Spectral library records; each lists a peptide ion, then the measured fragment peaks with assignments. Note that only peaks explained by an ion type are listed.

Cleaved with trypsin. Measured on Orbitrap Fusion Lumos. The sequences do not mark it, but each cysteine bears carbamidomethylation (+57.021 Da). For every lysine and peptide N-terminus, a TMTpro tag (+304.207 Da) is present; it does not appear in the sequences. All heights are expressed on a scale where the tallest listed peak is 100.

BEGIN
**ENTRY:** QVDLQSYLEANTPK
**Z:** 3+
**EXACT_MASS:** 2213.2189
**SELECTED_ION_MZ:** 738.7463
m/z,rel. int. (%),label
136.075,27,imm. Y
216.098,7,int QS
223.107,3,int SY-CO
243.133,7,int LE
251.103,3,int SY
274.690,13,y2++
305.214,10,intact tag
316.208,3,y3-H2O++
373.229,5,y4-H2O++
433.272,13,b1
451.320,22,y1
532.341,12,b2
548.372,100,y2
647.367,55,b3
649.422,10,y3
663.869,2,y9++
745.454,6,y4-H2O
760.451,29,b4
763.462,7,y4
816.486,3,y5-H2O
817.473,3,y5-NH3
834.500,6,y5
860.521,4,a5
888.509,23,b5
945.528,3,y6-H2O
946.519,3,y6-NH3
957.531,31,b6-H2O
963.540,3,y6
975.543,18,b6
1110.615,2,a7
1120.597,7,b7-H2O
1138.608,10,b7
1251.682,6,b8
1380.733,3,b9
END
Assignment confidence: 99%

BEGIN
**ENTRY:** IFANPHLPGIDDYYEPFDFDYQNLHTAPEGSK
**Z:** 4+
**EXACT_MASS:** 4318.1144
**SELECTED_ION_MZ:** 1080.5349
m/z,rel. int. (%),label
110.071,7,imm. H
207.123,11,int PH-CO
235.119,4,int PH
239.113,2,int HT
305.212,2,intact tag
360.154,4,int PFD
383.192,14,int PGID
390.303,3,a1
418.297,17,b1
451.319,8,y1
484.270,5,b6-NH3++
492.782,79,b6++
498.218,11,int PGIDD
538.351,4,y2
549.324,23,b7++
565.365,8,b2
565.809,5,y8++
595.374,12,y3
622.250,8,int PFDFD
626.355,3,b9++
636.403,20,b3
661.280,6,int PGIDDY
682.902,3,b10++
722.453,4,a4
724.413,3,y4
740.417,7,b11++
750.445,100,b4
785.308,2,int PFDFDY
797.929,9,b12++
821.466,71,y5
824.931,6,y12++
847.498,4,b5
879.459,8,b13++
892.504,26,y6
946.982,4,y14-H2O++
956.566,6,a6
960.994,4,b14++
961.496,6,b14++ isotope
984.554,29,b6
993.549,24,y7
1025.510,14,b15++
1069.641,10,a7
1097.639,22,b7
1130.613,14,y8
1135.553,22,y17++
1191.569,3,y18-NH3++
1243.703,4,y9
1281.607,2,y19++
1336.134,4,b20++
1357.731,4,y10
1363.132,3,y20++
1611.745,8,y25++
END
Assignment confidence: 99%